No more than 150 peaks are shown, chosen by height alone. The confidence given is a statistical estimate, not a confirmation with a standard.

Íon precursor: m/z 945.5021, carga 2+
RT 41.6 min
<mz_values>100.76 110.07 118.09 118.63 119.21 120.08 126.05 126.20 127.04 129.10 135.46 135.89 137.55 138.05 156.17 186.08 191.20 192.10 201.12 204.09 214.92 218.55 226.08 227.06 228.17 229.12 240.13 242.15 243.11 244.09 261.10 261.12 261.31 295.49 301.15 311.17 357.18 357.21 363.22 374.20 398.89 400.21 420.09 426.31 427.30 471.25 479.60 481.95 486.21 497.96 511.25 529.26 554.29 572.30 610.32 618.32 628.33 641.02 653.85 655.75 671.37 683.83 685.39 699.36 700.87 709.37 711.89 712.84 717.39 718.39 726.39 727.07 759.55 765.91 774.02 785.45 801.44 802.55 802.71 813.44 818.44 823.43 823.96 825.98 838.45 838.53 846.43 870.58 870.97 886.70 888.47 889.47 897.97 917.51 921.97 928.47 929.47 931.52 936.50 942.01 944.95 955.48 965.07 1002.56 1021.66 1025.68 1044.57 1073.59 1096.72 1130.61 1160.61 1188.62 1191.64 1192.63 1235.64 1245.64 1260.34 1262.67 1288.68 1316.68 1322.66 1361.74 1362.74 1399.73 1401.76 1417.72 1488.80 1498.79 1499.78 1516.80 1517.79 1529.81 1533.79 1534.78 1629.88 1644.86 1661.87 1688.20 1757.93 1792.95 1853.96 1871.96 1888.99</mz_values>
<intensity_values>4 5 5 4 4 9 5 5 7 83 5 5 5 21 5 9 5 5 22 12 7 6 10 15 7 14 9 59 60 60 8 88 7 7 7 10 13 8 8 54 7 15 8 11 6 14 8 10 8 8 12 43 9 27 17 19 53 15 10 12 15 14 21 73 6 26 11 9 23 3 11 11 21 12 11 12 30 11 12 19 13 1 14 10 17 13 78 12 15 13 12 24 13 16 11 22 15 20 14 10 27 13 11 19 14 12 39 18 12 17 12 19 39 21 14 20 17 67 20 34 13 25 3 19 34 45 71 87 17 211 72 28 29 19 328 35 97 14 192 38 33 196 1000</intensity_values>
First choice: VEKGDVAFVKDQTVIQN (99%)
Mods: none; Bond coverage: 13 of 16; Protein: Serotransferrin (TF, Q29443); Precursor neutral mass: 1888.990 Da; Order not shown by the fragments: V1-E2, G4-D5, V9-K10
Peak labels:
120.08	imm(F)
201.12	a2
228.17	int. VK
229.12	b2
242.15	int. IQ
243.11	y2-H2O
244.09	y2-NH3
261.12	y2
301.15	int. KGD
357.18	y3-NH3
357.21	b3
374.20	y3
400.21	int. KGDV
471.25	int. VKDQ
511.25	b5-H2O
529.26	b5
610.32	b6-H2O
628.33	b6
671.37	a7
699.36	b7
709.37	b13++
818.44	a8
846.43	b8
928.47	b9-NH3
1044.57	y9
1073.59	b10
1188.62	b11
1191.64	y10
1245.64	y11-NH3
1262.67	y11
1288.68	a12
1316.68	b12
1361.74	y12
1362.74	y12 M+1
1399.73	b13-H2O
1417.72	b13
1488.80	a14
1498.79	b14-H2O
1499.78	b14-H2O M+1
1516.80	b14
1517.79	b14 M+1
1533.79	y14
1534.78	y14 M+1
1629.88	b15
1644.86	y15-NH3
1661.87	y15
1757.93	b16

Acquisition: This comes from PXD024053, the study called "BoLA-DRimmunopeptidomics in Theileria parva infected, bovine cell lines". The analysed material came from Bos taurus. These peptides were analyzed without prior protease digestion.